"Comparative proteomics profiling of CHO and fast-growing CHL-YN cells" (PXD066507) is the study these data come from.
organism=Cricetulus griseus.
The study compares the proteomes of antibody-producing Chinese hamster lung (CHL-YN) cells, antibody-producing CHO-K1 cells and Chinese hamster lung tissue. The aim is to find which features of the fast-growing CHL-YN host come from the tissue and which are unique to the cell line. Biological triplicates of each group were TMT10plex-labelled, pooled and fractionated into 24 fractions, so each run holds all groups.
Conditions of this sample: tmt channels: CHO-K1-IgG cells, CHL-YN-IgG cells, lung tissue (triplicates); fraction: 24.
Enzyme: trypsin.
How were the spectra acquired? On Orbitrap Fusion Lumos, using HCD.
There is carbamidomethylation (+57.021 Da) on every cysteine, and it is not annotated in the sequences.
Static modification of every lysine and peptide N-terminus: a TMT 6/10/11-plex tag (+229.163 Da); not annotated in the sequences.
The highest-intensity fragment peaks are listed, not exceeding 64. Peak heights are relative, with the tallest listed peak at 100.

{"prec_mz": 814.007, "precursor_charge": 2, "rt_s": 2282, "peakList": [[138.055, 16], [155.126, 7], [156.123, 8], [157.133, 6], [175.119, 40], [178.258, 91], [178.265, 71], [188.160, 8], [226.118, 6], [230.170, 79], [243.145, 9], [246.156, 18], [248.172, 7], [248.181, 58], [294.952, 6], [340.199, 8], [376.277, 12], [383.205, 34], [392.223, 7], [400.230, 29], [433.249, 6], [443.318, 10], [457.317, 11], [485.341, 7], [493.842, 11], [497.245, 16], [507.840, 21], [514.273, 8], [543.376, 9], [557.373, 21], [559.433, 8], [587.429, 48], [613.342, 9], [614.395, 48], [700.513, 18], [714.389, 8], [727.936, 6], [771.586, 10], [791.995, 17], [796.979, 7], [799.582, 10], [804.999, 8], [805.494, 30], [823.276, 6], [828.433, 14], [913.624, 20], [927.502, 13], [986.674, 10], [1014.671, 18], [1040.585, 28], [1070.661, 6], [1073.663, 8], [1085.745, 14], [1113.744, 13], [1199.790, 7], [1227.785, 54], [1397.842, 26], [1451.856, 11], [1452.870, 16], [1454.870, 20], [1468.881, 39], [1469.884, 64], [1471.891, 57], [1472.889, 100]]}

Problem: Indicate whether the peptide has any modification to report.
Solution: The answer is no.

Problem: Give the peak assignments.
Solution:
- 175.119: y1 +R
- 246.156: y2 +A
- 400.230: y4 +PG
- 514.273: y5 +N
- 613.342: y6 +V
- 714.389: y7 +T
- 828.433: y8 +N
- 927.502: y9 +V
- 1040.585: y10 +L
- 587.429: b1 +K
- 700.513: b2 +L
- 799.582: b3 +V
- 913.624: b4 +N
- 1014.671: b5 +T
- 507.840: b5^2
- 1113.744: b6 +V
- 557.373: b6^2
- 1227.785: b7 +N
- 614.395: b7^2
- 383.205: y4-NH3
- 497.245: y5-NH3
- 559.433: a1
- 771.586: a3
- 986.674: a5
- 1085.745: a6
- 1199.790: a7
- 804.999: precursor-H2O^2
- 805.494: precursor-NH3^2
- 226.118: int(PGA)
- 230.170: intact tag

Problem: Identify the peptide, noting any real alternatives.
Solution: KLVNTVNPGAR
Confidence: very strong

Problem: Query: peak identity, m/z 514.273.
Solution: What appears at m/z 514.273 is y5, namely the last 5 residues (NPGAR), charge 1+.

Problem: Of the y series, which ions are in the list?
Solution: y1, y2, y4, y5, y6, y7, y8, y9 and y10.